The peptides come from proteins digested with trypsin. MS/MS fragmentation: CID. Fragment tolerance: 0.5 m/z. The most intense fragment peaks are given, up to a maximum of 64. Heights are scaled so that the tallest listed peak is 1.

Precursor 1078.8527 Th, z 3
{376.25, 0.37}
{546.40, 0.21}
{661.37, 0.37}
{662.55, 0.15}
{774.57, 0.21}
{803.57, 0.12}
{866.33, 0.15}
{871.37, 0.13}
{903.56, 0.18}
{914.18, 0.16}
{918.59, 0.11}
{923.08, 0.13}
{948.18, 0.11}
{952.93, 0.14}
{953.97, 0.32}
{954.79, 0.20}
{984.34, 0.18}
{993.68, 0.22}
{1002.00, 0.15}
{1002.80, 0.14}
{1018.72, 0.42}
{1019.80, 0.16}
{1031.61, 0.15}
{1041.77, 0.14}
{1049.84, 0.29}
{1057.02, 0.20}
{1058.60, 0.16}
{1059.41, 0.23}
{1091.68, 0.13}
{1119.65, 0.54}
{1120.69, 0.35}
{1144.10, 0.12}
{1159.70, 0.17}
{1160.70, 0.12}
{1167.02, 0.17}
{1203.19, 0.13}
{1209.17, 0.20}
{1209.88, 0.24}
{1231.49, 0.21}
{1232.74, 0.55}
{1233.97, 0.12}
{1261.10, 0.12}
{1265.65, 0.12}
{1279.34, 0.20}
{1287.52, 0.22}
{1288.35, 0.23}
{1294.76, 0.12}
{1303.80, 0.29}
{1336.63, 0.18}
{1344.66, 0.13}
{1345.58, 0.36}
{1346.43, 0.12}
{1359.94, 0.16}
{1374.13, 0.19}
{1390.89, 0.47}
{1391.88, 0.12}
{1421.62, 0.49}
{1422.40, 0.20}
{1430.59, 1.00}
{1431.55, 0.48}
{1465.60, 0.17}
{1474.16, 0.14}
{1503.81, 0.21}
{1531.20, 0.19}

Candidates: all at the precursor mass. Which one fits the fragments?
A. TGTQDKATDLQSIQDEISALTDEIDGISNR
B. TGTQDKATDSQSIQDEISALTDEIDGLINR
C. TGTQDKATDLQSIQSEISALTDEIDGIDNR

A.

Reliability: near certain
Interpreted peaks: y3 376.25, y5 546.40, y6 661.37, y6 M+1 662.55, y7 774.57, b8 803.57, y8 903.56, b17-H2O++ 914.18, b9 918.59, b17++ 923.08, b19++ 1002.00, y9 1018.72, y9 M+1 1019.80, b10 1031.61, b20-H2O++ 1049.84, b20++ 1058.60, y10 1119.65, y10 M+1 1120.69, b11 1159.70, b11 M+1 1160.70, b22++ 1167.02, b23++ 1231.49, y11 1232.74, y12 1303.80, b25++ 1345.58, b13 1359.94, b26++ 1374.13, y13 1390.89, y13 M+1 1391.88, b27++ 1430.59, b28++ 1474.16, y14 1503.81, b29++ 1531.20